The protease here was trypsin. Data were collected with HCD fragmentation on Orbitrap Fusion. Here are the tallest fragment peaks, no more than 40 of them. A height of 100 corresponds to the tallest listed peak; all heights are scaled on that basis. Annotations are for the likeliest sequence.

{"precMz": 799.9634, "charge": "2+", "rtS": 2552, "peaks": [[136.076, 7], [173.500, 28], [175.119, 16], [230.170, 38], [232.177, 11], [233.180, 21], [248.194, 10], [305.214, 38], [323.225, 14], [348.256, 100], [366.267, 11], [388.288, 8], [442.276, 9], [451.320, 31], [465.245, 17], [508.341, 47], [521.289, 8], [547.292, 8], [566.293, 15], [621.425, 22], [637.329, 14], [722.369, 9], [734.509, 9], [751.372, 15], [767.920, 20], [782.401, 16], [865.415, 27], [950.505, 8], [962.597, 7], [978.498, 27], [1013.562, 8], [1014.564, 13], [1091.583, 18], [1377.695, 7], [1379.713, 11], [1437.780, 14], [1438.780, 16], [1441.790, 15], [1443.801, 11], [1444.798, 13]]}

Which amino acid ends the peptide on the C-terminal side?
Lysine, symbol K.

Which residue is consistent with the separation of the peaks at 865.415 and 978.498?
The spacing comes out at 113.083. That corresponds to leucine or isoleucine (L/I), residue mass 113.084.

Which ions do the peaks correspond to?
508.341 = y2 | 305.214 = intact tag | 451.320 = y1 | 865.415 = b5 | 978.498 = b6 | 621.425 = y3 | 1091.583 = b7 | 465.245 = b1 | 751.372 = b4 | 566.293 = b2 | 637.329 = b3 | 734.509 = y4 | 950.505 = a6 | 962.597 = y6

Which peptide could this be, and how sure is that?
  [+304.2071]-C[+57.0215]TANNLLGK[+304.2071] | confident

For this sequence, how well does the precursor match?
The error is +1.0 ppm relative to the theoretical m/z of 799.9626.

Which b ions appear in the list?
b1, b2, b3, b4, b5, b6 and b7.

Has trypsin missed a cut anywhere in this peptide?
No missed sites.